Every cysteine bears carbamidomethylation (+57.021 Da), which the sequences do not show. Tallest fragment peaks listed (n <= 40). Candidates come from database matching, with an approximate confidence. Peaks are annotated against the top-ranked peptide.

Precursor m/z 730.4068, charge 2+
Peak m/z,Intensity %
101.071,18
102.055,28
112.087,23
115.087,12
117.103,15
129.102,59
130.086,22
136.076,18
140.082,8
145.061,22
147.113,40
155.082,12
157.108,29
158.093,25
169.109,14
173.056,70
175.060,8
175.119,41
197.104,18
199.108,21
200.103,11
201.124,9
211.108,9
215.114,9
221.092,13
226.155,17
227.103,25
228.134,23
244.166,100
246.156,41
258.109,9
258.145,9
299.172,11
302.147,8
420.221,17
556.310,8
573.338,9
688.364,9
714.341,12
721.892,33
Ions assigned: 175.119: y1 +R | 420.221: y4 +TSG | 157.108: y1-H2O | 158.093: y1-NH3 | 215.114: y2-NH3 | 302.147: y3-NH3 | 197.104: b2-NH3 | 721.892: prec-NH3^2 | 101.071: imm. Q | 102.055: imm. E | 112.087: imm. R-NH3
First choice: RGPFLVIQETSGR
Probability: 0.60
Competing matches: something else (confidence 0.40)

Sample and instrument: Organism(s): Vibrio anguillarum. The digest was prepared with trypsin. Fragment spectra were generated by HCD and measured on Q Exactive.